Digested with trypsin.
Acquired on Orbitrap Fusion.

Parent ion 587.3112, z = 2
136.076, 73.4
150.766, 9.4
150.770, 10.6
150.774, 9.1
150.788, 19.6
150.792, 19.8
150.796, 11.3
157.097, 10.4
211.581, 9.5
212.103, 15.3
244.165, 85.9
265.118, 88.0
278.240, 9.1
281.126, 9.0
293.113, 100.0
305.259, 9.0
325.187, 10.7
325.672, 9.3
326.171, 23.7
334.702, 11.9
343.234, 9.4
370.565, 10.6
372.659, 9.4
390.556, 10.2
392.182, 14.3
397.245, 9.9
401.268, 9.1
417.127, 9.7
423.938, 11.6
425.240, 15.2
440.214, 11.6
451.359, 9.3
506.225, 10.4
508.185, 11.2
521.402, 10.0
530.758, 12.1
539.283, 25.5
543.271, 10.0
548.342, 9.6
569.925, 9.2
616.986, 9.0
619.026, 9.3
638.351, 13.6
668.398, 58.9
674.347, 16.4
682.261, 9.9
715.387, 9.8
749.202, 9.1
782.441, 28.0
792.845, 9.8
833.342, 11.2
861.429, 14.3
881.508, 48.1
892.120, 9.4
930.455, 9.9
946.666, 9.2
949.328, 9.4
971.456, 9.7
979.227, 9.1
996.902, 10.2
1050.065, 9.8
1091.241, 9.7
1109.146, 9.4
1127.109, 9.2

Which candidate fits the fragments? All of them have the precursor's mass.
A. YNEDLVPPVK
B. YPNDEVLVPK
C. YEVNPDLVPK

C = YEVNPDLVPK.

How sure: almost certain, 99%
Peak labels: 244.165 is y2 | 343.234 is y3 | 668.398 is y6 | 334.702 is y6^2 | 782.441 is y7 | 881.508 is y8 | 293.113 is b2 | 392.182 is b3 | 506.225 is b4 | 930.455 is b8 | 265.118 is a2 | 212.103 is int. NP | 326.171 is int. PDL | 425.240 is int. PDLV | 440.214 is int. EVNP | 136.076 is imm. Y